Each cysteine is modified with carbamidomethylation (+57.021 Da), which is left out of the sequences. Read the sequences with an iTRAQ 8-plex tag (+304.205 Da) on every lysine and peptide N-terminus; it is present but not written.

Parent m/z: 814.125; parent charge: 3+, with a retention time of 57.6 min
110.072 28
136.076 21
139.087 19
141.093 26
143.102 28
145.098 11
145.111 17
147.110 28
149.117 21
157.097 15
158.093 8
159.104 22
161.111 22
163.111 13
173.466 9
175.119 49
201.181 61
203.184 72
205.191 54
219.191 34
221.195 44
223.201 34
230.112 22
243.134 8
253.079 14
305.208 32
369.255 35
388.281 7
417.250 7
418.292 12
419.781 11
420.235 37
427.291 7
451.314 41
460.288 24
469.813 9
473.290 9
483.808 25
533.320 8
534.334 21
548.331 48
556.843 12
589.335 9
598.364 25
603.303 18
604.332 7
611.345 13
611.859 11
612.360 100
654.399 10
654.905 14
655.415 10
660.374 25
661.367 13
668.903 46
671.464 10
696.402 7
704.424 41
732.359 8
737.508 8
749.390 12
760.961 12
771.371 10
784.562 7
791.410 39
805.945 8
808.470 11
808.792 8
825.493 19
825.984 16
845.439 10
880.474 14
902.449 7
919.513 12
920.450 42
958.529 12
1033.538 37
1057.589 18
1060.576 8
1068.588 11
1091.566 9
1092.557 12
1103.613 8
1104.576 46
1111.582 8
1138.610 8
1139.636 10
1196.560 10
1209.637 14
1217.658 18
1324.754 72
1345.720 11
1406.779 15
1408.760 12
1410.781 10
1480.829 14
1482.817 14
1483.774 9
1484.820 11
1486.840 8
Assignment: KTQEQLALEMAELTAR
Posterior probability: 99%
Mods: only the fixed ones
Chemical formula: C91[13C]14H182N28[15N]2O33S
Theoretical neutral mass: 2439.3617 Da
Bond coverage: 13 of 15
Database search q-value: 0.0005
Organism: Sus scrofa
Observed mass: 2439.353 Da
Ions assigned: 175.12 is y1+; 460.29 is y4+; 589.34 is y5+; 660.37 is y6+; 791.41 is y7+; 920.45 is y8+; 1033.54 is y9+; 1104.58 is y10+; 1217.66 is y11+; 1345.72 is y12+; 737.51 is b1+; 369.26 is b1++; 419.78 is b2++; 483.81 is b3++; 548.33 is b4++; 612.36 is b5++; 668.90 is b6++; 704.42 is b7++; 760.96 is b8++; 825.49 is b9++; 158.09 is y1-NH3+; 902.45 is y8-H2O+

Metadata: Organism(s): Sus scrofa domesticus. Conditions of this sample: run type: fraction series; strain: Duroc x Landrace x Large White crossbred; material: longissimus dorsi skeletal muscle; multiplexed diets: control (1.31% lysine), lysine deficiency (0.83% lysine), lysine rescue, pooled reference; fraction: 14. The peptides come from proteins digested with trypsin. Instrument: Orbitrap Fusion (fragmentation by HCD).